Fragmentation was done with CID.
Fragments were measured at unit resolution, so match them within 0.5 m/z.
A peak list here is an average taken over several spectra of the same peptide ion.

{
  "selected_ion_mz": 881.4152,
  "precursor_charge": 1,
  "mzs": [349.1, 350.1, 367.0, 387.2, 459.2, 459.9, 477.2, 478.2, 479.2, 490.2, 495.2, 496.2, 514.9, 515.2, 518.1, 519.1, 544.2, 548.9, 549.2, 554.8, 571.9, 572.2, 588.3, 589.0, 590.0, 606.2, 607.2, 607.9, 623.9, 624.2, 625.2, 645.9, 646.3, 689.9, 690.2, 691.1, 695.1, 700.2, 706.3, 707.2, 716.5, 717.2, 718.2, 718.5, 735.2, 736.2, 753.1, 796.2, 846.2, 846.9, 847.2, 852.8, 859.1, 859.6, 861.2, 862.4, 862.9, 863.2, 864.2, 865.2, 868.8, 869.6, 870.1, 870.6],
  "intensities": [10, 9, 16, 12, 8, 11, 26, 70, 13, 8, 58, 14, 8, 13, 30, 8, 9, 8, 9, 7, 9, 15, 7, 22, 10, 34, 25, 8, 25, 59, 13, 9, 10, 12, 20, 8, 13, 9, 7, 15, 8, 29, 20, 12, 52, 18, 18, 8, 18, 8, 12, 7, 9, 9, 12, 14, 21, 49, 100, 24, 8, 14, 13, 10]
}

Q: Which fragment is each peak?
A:
- 495.2: y(4)
- 624.2: y(5)
- 515.2: b(4)
- 572.2: b(5)
- 735.2: b(6)
- 349.1: y(3)-H2O
- 478.2: y(4)-NH3
- 606.2: y(5)-H2O
- 717.2: b(6)-H2O
- 544.2: a(5)
- 707.2: a(6)
- 863.2: p-H2O
- 479.2: y(4)-NH3 iso1
- 496.2: y(4) iso1
- 625.2: y(5) iso1
- 736.2: b(6) iso1

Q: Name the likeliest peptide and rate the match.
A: WAEQGYK
Conf.: secure, 99%

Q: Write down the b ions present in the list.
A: b4, b5 and b6.

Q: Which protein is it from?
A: Bifunctional glutathionylspermidine synthetase/amidase (gss, P0AES0), residues 349 to 355.